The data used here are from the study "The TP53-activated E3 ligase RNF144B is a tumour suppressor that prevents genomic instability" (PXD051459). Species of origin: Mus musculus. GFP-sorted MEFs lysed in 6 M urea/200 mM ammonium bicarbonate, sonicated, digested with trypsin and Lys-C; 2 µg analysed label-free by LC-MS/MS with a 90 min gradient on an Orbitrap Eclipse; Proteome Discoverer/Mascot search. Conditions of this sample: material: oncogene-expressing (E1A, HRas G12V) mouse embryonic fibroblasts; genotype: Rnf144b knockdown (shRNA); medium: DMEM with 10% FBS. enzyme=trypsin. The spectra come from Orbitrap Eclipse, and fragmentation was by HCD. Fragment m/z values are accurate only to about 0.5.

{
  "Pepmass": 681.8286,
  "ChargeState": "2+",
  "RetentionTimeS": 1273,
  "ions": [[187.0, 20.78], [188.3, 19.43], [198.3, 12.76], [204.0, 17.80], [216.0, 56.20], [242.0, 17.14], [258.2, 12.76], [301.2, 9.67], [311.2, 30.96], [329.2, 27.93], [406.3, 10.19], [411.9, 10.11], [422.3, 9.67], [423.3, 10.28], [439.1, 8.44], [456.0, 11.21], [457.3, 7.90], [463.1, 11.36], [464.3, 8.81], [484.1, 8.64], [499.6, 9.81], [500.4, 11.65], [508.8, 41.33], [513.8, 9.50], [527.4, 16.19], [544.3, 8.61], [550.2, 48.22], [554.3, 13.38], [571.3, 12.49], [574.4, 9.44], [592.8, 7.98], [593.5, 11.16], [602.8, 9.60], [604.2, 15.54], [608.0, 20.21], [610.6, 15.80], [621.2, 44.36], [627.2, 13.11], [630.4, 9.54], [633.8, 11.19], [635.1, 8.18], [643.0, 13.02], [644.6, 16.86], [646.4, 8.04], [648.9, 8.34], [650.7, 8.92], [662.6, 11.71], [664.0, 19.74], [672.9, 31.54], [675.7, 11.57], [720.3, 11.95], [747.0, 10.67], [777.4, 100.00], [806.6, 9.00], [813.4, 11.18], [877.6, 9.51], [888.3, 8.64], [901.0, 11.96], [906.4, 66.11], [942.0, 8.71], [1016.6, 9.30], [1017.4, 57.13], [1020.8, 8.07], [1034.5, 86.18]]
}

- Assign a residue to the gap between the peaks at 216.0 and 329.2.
  A residue mass of 113.1, that of leucine or isoleucine (L/I), matches the observed gap of 113.2.

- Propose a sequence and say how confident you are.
  NTLQEGVASGSDGK
P(correct): 99%
Other contenders: none in contention

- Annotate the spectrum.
  y2-NH3 = 187.0, y2 = 204.0, b2 = 216.0, a3 or y3-H2O = 301.2, y7(2+) or b3-H2O = 311.2, b3 = 329.2, y4 = 406.3, b4-H2O = 439.1, b4 = 457.3, y5 = 463.1, y6 = 550.2, y12(2+) = 574.4, y7-NH3 = 604.2, y7 = 621.2, precursor-H2O(2+) = 672.9, y8 = 720.3, y9 = 777.4, b8 = 813.4, y10 = 906.4, y11 = 1034.5

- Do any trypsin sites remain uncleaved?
  Zero.

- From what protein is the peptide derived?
  Leucine-rich repeat serine/threonine-protein kinase 2 (Lrrk2, Q5S006), residues 850 to 863.